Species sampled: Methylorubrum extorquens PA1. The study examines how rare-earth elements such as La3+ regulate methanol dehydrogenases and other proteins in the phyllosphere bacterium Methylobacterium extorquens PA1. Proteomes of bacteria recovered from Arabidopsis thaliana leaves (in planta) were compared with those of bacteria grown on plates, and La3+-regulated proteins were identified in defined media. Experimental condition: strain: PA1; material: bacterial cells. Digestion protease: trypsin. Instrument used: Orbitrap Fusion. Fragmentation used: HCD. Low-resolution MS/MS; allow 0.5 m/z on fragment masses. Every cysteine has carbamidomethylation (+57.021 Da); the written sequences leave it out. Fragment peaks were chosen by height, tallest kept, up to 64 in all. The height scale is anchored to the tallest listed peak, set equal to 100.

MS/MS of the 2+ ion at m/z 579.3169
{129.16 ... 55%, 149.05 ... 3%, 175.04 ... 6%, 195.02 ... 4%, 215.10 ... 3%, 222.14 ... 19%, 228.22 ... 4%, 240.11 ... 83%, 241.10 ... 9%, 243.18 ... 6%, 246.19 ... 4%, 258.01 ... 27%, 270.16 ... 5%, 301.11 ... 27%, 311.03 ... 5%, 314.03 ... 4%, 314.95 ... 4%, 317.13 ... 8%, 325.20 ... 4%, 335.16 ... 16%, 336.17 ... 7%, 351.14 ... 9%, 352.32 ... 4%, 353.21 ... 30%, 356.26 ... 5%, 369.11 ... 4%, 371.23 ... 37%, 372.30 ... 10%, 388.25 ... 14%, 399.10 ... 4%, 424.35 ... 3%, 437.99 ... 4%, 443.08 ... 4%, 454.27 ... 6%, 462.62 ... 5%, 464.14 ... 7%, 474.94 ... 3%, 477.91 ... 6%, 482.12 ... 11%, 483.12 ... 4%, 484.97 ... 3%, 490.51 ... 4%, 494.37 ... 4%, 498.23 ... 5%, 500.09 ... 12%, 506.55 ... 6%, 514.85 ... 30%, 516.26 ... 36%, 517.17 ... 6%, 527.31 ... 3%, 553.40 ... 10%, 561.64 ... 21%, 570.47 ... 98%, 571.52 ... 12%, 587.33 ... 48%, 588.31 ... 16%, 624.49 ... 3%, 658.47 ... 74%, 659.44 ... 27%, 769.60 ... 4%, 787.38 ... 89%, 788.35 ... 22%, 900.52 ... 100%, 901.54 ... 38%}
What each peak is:
y1: 175.04
y2-18: 228.22
b2-18: 240.11
y2: 246.19
b2: 258.01
y3: 317.13
b3-18: 353.21
b3: 371.23
b3+i: 372.30
y4: 388.25
b4-18: 482.12
b4-18+i: 483.12
y5-18: 498.23
y10(2+): 514.85
y5: 516.26
y5+i: 517.17
precursor-18(2+): 570.47
y6: 587.33
y6+i: 588.31
b6-18: 624.49
y7: 658.47
y7+i: 659.44
y8: 787.38
y8+i: 788.35
y9: 900.52
y9+i: 901.54
Assignment: EKLEAAQAAAR - 0.99
Modified residues: none
Error: -0.7 ppm
Share of listed intensity explained: 72%
Bond coverage: 10 of 10
Order not fixed by the main ion series: none